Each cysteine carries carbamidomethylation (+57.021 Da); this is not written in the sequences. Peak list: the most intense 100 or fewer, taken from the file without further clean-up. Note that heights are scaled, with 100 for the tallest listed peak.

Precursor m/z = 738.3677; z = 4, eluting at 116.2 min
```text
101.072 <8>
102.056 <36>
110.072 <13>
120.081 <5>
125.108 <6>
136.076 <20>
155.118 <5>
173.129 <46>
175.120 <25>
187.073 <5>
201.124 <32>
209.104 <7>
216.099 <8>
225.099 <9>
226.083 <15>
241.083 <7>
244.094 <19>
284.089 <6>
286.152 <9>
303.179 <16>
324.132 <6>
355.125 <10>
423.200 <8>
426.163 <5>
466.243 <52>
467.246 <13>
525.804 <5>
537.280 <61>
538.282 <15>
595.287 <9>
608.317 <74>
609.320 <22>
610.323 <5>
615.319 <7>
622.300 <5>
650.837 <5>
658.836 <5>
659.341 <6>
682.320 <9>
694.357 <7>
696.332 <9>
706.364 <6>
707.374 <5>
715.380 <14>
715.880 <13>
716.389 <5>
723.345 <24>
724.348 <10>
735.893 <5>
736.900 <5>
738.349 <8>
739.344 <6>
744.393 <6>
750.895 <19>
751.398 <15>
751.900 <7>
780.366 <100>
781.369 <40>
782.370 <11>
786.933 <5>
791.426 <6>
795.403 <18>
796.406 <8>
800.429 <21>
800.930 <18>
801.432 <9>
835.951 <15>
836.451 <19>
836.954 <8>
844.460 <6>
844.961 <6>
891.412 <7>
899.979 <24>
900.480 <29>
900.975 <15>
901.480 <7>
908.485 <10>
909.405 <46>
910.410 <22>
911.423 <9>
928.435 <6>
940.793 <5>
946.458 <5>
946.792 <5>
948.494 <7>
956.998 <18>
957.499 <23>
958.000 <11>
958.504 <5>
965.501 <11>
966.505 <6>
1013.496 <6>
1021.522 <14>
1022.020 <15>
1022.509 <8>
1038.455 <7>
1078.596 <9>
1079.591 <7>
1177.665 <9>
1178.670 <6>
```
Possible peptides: {"LSGTEAHVLGLVN(deam)HAVAQNEEGDAAYQR": "99%"}
Calculated monoisotopic mass: 2949.4217 Da
Species: Homo sapiens
Residues the ladder does not order: G3-H7, N13-H14
Peak labels: [(101.072, "imm. Q"), (102.056, "imm. E"), (110.072, "imm. H"), (136.076, "imm. Y"), (173.129, "a2"), (175.120, "y1"), (187.073, "int EG"), (201.124, "b2"), (209.104, "int AH"), (216.099, "int NE-CO"), (226.083, "int NE-H2O"), (244.094, "int NE"), (286.152, "y2-NH3"), (303.179, "y2"), (324.132, "int N(deam)HA"), (423.200, "int VN(deam)HA"), (466.243, "y3"), (467.246, "y3 isotope"), (537.280, "y4"), (538.282, "y4 isotope"), (608.317, "y5"), (609.320, "y5 isotope"), (610.323, "y5 2nd isotope"), (696.332, "b7"), (715.380, "b14²⁺"), (715.880, "b14²⁺ isotope"), (716.389, "b14²⁺ 2nd isotope"), (723.345, "y6"), (724.348, "y6 isotope"), (750.895, "b15²⁺"), (751.398, "b15²⁺ isotope"), (751.900, "b15²⁺ 2nd isotope"), (780.366, "y7"), (781.369, "y7 isotope"), (782.370, "y7 2nd isotope"), (791.426, "b16-H2O²⁺"), (795.403, "b8"), (796.406, "b8 isotope"), (800.429, "b16²⁺"), (800.930, "b16²⁺ isotope"), (801.432, "b16²⁺ 2nd isotope"), (835.951, "b17²⁺"), (836.451, "b17²⁺ isotope"), (836.954, "b17²⁺ 2nd isotope"), (899.979, "b18²⁺"), (900.480, "b18²⁺ isotope"), (900.975, "b18²⁺ 2nd isotope"), (901.480, "b18²⁺ 3rd isotope"), (908.485, "b9"), (909.405, "y8"), (910.410, "y8 isotope"), (946.458, "y27³⁺"), (946.792, "y27³⁺ isotope"), (948.494, "b19-NH3²⁺"), (956.998, "b19²⁺"), (957.499, "b19²⁺ isotope"), (958.000, "b19²⁺ 2nd isotope"), (958.504, "b19²⁺ 3rd isotope"), (965.501, "b10"), (966.505, "b10 isotope"), (1021.522, "b20²⁺"), (1022.020, "b20²⁺ isotope"), (1038.455, "y9"), (1078.596, "b11"), (1079.591, "b11 isotope"), (1177.665, "b12"), (1178.670, "b12 isotope")]

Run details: Sample from Homo sapiens. Sample conditions: method: Q Exactive, LC-MS/MS. The peptides result from digestion with trypsin. Peptide fragmentation: HCD.